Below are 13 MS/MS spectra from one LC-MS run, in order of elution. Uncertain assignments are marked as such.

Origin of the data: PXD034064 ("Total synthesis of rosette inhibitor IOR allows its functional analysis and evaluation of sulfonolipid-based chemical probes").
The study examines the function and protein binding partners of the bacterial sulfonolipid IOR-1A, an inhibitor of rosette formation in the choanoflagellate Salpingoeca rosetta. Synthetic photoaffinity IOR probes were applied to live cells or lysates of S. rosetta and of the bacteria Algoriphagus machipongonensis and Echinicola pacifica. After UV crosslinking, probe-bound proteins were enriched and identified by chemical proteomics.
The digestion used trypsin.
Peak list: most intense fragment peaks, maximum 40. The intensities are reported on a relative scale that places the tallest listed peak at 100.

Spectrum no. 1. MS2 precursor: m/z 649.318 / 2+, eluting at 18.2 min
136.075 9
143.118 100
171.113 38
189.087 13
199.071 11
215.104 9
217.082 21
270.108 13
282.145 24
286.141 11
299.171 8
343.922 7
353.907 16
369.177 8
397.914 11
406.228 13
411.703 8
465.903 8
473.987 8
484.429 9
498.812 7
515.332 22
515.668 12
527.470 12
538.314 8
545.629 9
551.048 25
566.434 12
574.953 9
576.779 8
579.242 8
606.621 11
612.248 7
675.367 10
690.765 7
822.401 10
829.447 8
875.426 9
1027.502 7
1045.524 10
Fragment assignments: y4 = 406.228, b2 +AV = 171.113, b3 +D = 286.141, y7-H2O = 675.367, y8-H2O = 822.401, y8-H2O 2+ = 411.703, b4-H2O = 369.177, a2 = 143.118
Hits: {"AVDTAM(ox)TSVASTK": "55%"}
Measured neutral mass: 1296.621 Da

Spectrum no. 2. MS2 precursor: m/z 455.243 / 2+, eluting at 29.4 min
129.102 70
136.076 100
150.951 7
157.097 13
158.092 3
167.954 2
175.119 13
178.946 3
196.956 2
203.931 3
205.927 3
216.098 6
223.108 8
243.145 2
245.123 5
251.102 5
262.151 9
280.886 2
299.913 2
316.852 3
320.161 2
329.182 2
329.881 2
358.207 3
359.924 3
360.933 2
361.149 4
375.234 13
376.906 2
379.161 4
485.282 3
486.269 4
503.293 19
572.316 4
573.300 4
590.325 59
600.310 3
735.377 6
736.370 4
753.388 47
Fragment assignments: y1 +R = 175.119, y2 +S = 262.151, y3 +I = 375.234, y4 +Q = 503.293, y5 +S = 590.325, y6 +Y = 753.388, b2 +GV = 157.097, b3 +Y = 320.161, y1-NH3 = 158.092, y2-NH3 = 245.123, y3-NH3 = 358.207, y4-H2O = 485.282, y4-NH3 = 486.269, y4-H2O 2+ = 243.145, y5-H2O = 572.316, y5-NH3 = 573.300, a2 = 129.102, internal SQ = 216.098, internal YS-CO = 223.108, internal YS = 251.102, internal SQI = 329.182, internal YSQ-H2O = 361.149, internal YSQ = 379.161, Y immonium = 136.076
Hits: {"GVYSQISR": "99%"}
Monoisotopic mass: 908.4716 Da
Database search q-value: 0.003
Measured neutral mass: 908.471 Da
Residues whose order the peaks leave open: G1-V2

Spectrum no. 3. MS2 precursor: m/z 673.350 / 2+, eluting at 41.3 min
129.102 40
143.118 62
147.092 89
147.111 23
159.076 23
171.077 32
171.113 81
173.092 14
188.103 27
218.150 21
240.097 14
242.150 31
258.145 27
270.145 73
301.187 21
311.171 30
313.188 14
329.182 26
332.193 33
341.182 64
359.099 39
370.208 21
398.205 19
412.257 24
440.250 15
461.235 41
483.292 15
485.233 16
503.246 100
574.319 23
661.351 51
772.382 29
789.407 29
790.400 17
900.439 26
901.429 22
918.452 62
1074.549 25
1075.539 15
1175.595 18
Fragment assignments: y1 +K = 147.111, y2 +A = 218.150, y3 +N = 332.193, y4 +E = 461.235, y5 +I = 574.319, y6 +S = 661.351, y7 +Q(deam) = 790.400, y8 +Q = 918.452, y10 +GV = 1074.549, y11 +T = 1175.595, b2 +VA = 171.113, b4 +TG = 329.182, b8 = 772.382, y1-H2O = 129.102, y8-H2O = 900.439, y8-NH3 = 901.429, b4-H2O = 311.171, a2 = 143.118, a4 = 301.187, internal TG = 159.076, internal AT = 173.092, internal TGV = 258.145
Hits: {"VATGVQQ(deam)SIENAK": "60%", "VATGVQ(deam)QSIENAK": "35%"}
Measured neutral mass: 1344.685 Da

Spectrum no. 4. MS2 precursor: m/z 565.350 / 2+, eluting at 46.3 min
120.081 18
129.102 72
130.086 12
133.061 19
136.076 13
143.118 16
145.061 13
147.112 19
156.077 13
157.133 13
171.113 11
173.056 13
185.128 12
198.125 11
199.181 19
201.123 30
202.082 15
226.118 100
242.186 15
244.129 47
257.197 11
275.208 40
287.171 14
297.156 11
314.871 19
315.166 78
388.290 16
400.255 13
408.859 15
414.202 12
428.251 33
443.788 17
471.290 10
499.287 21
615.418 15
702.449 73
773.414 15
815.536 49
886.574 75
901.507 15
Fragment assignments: y1 +K = 147.112, y2 +K = 275.208, y3 +I = 388.290, y5 +NL = 615.418, y6 +S = 702.449, y7 +L = 815.536, y8 +A = 886.574, y8 2+ = 443.788, b2 +GS = 145.061, b3 +V = 244.129, b4 +A = 315.166, b5 +L = 428.251, y1-H2O = 129.102, y1-NH3 = 130.086, y2-H2O = 257.197, b3-H2O = 226.118, b4-H2O = 297.156, a4 = 287.171, a5 = 400.255, internal VA-CO = 143.118, internal AL-CO = 157.133, internal VA = 171.113, internal AL = 185.128, internal LS = 201.123, internal SN = 202.082, internal IK = 242.186
Hits: {"GSVALSNLIKK": "99%"}
Monoisotopic mass: 1128.6867 Da
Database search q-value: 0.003
Measured neutral mass: 1128.685 Da
Residues whose order the peaks leave open: G1-S2, N7-L8

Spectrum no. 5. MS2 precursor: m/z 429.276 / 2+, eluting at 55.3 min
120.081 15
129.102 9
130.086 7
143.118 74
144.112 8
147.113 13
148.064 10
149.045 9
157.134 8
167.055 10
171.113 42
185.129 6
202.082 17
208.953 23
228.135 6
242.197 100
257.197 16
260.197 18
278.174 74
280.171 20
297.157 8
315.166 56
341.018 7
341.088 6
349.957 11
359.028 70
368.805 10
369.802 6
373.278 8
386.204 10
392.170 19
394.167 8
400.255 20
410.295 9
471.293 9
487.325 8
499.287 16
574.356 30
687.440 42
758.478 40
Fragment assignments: y1 +K = 147.113, y2 +I = 260.197, y3 +L = 373.278, y4 +N = 487.325, y5 +S = 574.356, y6 +L = 687.440, y7 +A = 758.478, b2 +VA = 171.113, y1-H2O = 129.102, y1-NH3 = 130.086, a2 = 143.118, internal LSN-H2O = 297.157, internal LSN = 315.166, internal ALSN = 386.204
Hits: {"VALSNLIK": "99%"}
Monoisotopic mass: 856.5382 Da
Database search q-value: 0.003
Measured neutral mass: 856.537 Da
Residues whose order the peaks leave open: none

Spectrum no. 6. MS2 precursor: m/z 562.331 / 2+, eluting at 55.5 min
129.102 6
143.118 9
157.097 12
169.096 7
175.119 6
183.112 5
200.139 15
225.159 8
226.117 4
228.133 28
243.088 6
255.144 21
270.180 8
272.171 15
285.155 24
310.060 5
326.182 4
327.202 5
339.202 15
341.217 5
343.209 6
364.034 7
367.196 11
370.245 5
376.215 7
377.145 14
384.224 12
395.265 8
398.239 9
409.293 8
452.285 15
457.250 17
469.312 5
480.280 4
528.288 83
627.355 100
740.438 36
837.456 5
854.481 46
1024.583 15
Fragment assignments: y1 +R = 175.119, y2 +P = 272.171, y3 +A = 343.209, y4 +N = 457.250, y5 +A = 528.288, y6 +V = 627.355, y7 +L = 740.438, y8 +N = 854.481, y10 +GL = 1024.583, b2 +VG = 157.097, b3 +L = 270.180, b4 +N = 384.224, y2-NH3 = 255.144, y3-NH3 = 326.182, y8-NH3 = 837.456, b4-NH3 = 367.196, b5-NH3 = 480.280, a2 = 129.102, internal AP = 169.096, internal LN-CO = 200.139, internal LN = 228.133, internal GLN = 285.155, internal NLV = 327.202, internal LNL = 341.217, internal GLNL = 398.239
Hits: {"VGLNLVANAPR": "99%"}
Monoisotopic mass: 1122.6509 Da
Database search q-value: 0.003
Measured neutral mass: 1122.647 Da
Residues whose order the peaks leave open: none

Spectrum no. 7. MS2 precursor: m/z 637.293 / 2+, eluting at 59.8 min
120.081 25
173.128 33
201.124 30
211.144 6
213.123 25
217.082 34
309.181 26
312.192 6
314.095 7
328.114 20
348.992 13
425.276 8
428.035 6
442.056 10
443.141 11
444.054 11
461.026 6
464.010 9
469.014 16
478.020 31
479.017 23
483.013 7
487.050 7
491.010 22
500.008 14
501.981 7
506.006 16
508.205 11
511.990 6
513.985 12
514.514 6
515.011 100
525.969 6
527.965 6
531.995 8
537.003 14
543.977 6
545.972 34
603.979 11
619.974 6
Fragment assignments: b2 +SL = 201.124, y2-H2O = 217.082, a2 = 173.128
Hits: {"SLVDPDDPTVES": "45%"}
Measured neutral mass: 1272.571 Da

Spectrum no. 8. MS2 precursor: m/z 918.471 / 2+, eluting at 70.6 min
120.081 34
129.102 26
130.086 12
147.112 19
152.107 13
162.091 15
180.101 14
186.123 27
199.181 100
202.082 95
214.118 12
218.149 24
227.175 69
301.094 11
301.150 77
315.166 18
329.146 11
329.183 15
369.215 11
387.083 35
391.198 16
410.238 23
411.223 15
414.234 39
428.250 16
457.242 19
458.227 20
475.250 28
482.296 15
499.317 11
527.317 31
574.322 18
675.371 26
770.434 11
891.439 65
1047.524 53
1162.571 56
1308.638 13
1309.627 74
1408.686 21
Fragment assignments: y1 +K = 147.112, y2 +A = 218.149, y4 +QQ(deam) = 475.250, y5 +V = 574.322, y6 +T = 675.371, y8 +SE = 891.439, y10 +GV = 1047.524, y11 +D = 1162.571, y12 +F = 1309.627, y13 +V = 1408.686, b2 +LI = 227.175, b4 +SN = 428.250, b5 +V = 527.317, y1-H2O = 129.102, y1-NH3 = 130.086, y3-H2O = 329.183, y4-H2O = 457.242, y4-NH3 = 458.227, b4-H2O = 410.238, b4-NH3 = 411.223, a2 = 199.181, internal NV-CO = 186.123, internal SN = 202.082, internal NV = 214.118, internal SNV = 301.150, internal ISN = 315.166, internal QQ(deam)A = 329.146, internal ISNV = 414.234, F immonium = 120.081
Hits: {"LISNVFDGVSETVQQ(deam)AK": "80%", "LISNVFDGVSETVQ(deam)QAK": "20%"}
Measured neutral mass: 1834.927 Da

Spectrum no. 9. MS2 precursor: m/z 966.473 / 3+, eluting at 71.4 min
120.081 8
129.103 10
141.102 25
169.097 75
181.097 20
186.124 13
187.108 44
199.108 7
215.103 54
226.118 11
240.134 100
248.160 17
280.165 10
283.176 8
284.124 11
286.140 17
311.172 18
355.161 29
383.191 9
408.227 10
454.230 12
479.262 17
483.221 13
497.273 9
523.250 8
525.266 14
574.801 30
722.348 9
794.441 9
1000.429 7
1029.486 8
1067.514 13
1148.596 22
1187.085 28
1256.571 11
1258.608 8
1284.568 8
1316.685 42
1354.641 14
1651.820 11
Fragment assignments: y2 +TK = 248.160, y7 = 794.441, y10 +PQE = 1148.596, y10 2+ = 574.801, y12 +PA = 1316.685, y20 2+ = 1067.514, b2 +DV = 215.103, b3 +A = 286.140, b4 +P = 383.191, b5 +A = 454.230, b6 +A = 525.266, y1-H2O = 129.103, a2 = 187.108, a6 = 497.273, internal AP-CO = 141.102, internal AP = 169.097, internal PT-H2O = 181.097, internal PT = 199.108, internal PQ = 226.118, internal APA = 240.134, internal APAA = 311.172, internal PQE = 355.161, internal PAAPA = 408.227, internal PAAPAA = 479.262, internal PAPQE = 523.250, F immonium = 120.081
Hits: {"DVAPAAPAAPADQAPTVPAPQEFNTAITK with a calcium ion in place of two protons (+37.947 Da) (unlocalised)": "40%"}
Measured neutral mass: 2896.397 Da

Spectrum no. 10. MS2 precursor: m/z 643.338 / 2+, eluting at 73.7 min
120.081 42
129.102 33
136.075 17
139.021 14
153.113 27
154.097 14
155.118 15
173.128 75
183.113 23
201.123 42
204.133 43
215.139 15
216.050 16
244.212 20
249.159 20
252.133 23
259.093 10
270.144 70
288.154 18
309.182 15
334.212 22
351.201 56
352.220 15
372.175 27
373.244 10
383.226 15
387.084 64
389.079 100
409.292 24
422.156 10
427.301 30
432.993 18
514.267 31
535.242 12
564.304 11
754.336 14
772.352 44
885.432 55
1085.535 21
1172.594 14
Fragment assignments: y2 +GK = 204.133, y3 +F = 351.201, y4 +Y = 514.267, y6 +EE = 772.352, y7 +I = 885.432, y9 +SL = 1085.535, y10 +S = 1172.594, b2 +IS = 201.123, b3 +S = 288.154, y1-H2O = 129.102, y6-H2O = 754.336, b2-H2O = 183.113, b3-H2O = 270.144, b4-H2O = 383.226, a2 = 173.128, internal EE = 259.093, internal IEE = 372.175, internal EEY = 422.156, internal IEEY = 535.242, F immonium = 120.081, Y immonium = 136.075
Hits: {"ISSLIEEYFGK": "99%"}
Monoisotopic mass: 1284.6602 Da
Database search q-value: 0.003
Measured neutral mass: 1284.661 Da
Residues whose order the peaks leave open: G10-K11

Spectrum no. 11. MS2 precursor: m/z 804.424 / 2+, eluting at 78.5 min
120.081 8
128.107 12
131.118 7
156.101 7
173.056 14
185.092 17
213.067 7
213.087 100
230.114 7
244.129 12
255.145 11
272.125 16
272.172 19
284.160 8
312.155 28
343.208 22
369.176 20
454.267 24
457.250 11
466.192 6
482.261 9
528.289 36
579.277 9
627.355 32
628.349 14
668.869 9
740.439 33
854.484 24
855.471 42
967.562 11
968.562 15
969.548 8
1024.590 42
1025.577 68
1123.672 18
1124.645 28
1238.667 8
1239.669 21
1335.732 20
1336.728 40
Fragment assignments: y2 +PR = 272.172, y3 +A = 343.208, y4 +N = 457.250, y5 +A = 528.289, y6 +V = 627.355, y7 +L = 740.439, y8 +N(deam) = 855.471, y9 +L = 968.562, y10 +G = 1025.577, y11 +V = 1124.645, y12 +D = 1239.669, y13 +P = 1336.728, y13 2+ = 668.869, b2 +DG = 173.056, b3 +V = 272.125, b4 +P = 369.176, y2-NH3 = 255.145, b5-H2O = 466.192, a3 = 244.129, internal PD-CO = 185.092, internal PD = 213.087, internal VPD = 312.155, internal PDVGL = 482.261
Hits: {"DGVPDVGLN(deam)LVANAPR": "95%"}
Monoisotopic mass: 1606.8315 Da
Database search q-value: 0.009
Measured neutral mass: 1606.833 Da
Residues whose order the peaks leave open: D1-G2, P15-R16

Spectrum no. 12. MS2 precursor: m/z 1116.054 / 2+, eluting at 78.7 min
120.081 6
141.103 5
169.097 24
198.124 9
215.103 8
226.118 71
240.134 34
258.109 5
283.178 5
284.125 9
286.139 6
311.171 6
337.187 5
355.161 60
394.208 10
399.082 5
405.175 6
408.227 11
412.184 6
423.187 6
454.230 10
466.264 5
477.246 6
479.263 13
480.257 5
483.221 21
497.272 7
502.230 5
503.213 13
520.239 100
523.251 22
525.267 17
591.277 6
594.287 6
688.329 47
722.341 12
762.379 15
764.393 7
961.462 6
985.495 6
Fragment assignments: y3 +QEF = 423.187, y4 +P = 520.239, y5 +A = 591.277, y6 +P = 688.329, y9 +PTV = 985.495, b2 +DV = 215.103, b3 +A = 286.139, b5 +PA = 454.230, b6 +A = 525.267, b9 +PAA = 764.393, y3-H2O = 405.175, y4-H2O = 502.230, y4-NH3 = 503.213, a6 = 497.272, internal APA = 240.134, internal PAD = 284.125, internal APAA = 311.171, internal PAAP = 337.187, internal PQE = 355.161, internal PAPQ = 394.208, internal PAAPA = 408.227, internal PADQ = 412.184, internal PTVPA = 466.264, internal PAAPAA = 479.263, internal PADQA = 483.221, internal PAPQE = 523.251, F immonium = 120.081
Hits: {"DVAPAAPAAPADQAPTVPAPQEF": "90%"}
Monoisotopic mass: 2230.0906 Da
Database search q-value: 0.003
Measured neutral mass: 2230.093 Da
Residues whose order the peaks leave open: D1-V2, P4-A5, P7-A9, P10-A14, P15-V17, Q21-F23

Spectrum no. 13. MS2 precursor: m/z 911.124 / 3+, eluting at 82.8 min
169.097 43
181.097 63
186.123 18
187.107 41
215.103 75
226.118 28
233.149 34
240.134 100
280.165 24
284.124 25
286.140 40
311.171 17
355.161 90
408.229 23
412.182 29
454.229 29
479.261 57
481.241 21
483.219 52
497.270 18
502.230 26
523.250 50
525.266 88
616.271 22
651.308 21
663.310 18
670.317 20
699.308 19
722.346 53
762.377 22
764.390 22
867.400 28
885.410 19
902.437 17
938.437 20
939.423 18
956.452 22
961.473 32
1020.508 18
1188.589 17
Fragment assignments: y2 +IT = 233.149, y9 = 1020.508, y11 +PA = 1188.589, b2 +DV = 215.103, b3 +A = 286.140, b5 +PA = 454.229, b6 +A = 525.266, b9 +PAA = 764.390, a2 = 187.107, a6 = 497.270, internal APA = 240.134, internal PAD = 284.124, internal APAA = 311.171, internal PQE = 355.161, internal PADQ = 412.182, internal PAAPAA = 479.261, internal PADQA = 483.219, internal PQEF = 502.230, internal PAPQE = 523.250, internal PQEFN = 616.271, internal PAPQEF = 670.317
Hits: {"DVAPAAPAAPADQAPTVPAPQEFNTAIT": "90%"}
Monoisotopic mass: 2730.3501 Da
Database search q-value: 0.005
Measured neutral mass: 2730.350 Da
Residues whose order the peaks leave open: D1-V2, P4-A5, P7-A9, P10-V17, P18-A19, P20-A26, I27-T28